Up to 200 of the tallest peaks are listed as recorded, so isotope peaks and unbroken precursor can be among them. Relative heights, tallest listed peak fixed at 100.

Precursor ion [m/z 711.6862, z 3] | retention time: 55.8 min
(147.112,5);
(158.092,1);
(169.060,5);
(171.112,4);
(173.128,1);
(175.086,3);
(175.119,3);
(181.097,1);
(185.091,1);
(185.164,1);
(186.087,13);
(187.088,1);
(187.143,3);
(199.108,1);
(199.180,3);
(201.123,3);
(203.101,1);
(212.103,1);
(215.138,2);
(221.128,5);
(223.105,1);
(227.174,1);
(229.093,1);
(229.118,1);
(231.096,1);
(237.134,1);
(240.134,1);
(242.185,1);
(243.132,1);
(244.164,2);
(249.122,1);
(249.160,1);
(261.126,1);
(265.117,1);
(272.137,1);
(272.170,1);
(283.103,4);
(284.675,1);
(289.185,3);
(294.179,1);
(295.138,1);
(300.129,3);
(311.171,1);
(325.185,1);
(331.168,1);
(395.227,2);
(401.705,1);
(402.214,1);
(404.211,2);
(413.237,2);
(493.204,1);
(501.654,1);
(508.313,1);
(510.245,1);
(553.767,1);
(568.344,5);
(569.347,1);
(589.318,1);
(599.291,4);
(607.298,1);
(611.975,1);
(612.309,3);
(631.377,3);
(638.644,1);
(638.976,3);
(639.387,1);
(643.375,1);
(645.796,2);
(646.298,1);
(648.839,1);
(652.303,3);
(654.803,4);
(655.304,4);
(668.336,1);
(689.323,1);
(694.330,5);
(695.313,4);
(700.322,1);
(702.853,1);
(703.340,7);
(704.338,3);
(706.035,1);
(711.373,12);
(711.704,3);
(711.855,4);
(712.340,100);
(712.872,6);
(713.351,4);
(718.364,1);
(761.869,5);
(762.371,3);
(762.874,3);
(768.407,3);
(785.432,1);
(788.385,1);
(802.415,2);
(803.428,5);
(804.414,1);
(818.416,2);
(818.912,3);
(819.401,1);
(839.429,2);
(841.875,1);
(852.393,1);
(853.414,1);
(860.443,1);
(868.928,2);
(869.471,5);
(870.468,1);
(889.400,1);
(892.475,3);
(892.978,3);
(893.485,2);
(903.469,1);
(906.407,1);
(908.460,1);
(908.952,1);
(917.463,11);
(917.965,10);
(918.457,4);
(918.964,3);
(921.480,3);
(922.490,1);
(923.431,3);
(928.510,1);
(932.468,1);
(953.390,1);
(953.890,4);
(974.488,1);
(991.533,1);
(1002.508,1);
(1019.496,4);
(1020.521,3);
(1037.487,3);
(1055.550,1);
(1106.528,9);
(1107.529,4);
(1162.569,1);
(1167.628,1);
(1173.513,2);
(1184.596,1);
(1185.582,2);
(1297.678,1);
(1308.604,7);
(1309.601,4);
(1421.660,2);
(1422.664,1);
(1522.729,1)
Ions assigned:
* 147.11 = y1
* 289.19 = y3
* 404.21 = y4
* 631.38 = y6
* 803.43 = y8
* 402.21 = y8 2+
* 932.47 = y9
* 1019.50 = y10
* 510.25 = y10 2+
* 1106.53 = y11
* 553.77 = y11 2+
* 1308.60 = y12
* 654.80 = y12 2+
* 1522.73 = y14
* 761.87 = y14 2+
* 818.42 = y15 2+
* 868.93 = y16 2+
* 917.46 = y17 2+
* 611.98 = y17 3+
* 974.49 = y18 2+
* 186.09 = b2
* 300.13 = b3
* 201.12 = y2-NH3
* 645.80 = y12-H2O 2+
* 908.46 = y17-H2O 2+
* 169.06 = b2-NH3
* 283.10 = b3-NH3
* 158.09 = a2
* 272.14 = a3
* 413.24 = internal PTLT
* 187.09 = b2 M+1
* 646.30 = y12-H2O 2+ M+1
* 655.30 = y12 2+ M+1
* 762.37 = y14 2+ M+1
* 762.87 = y14 2+ M+2
* 917.97 = y17 2+ M+1
* 1107.53 = y11 M+1
* 1309.60 = y12 M+1
Likeliest peptide: ANNPTLTIW[Oxidation]SSEGDKVDAAK (0.90)
Modified residues: oxidation on W9; Formula: C91H145N25O34; Calculated mass: 2132.0386 Da; Precursor mass error: -0.8 ppm; Explained intensity: 29%; Bond coverage: 14 of 19; Organism: Nasonia vitripennis; Residues whose order the peaks leave open: A1-N2, T7-I8, G13-D14, K15-V16

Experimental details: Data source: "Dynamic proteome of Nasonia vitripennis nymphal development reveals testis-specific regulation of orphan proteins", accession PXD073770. Organism of origin: Nasonia vitripennis. Peptides were produced with trypsin as the protease. The instrument used was Q Exactive HF.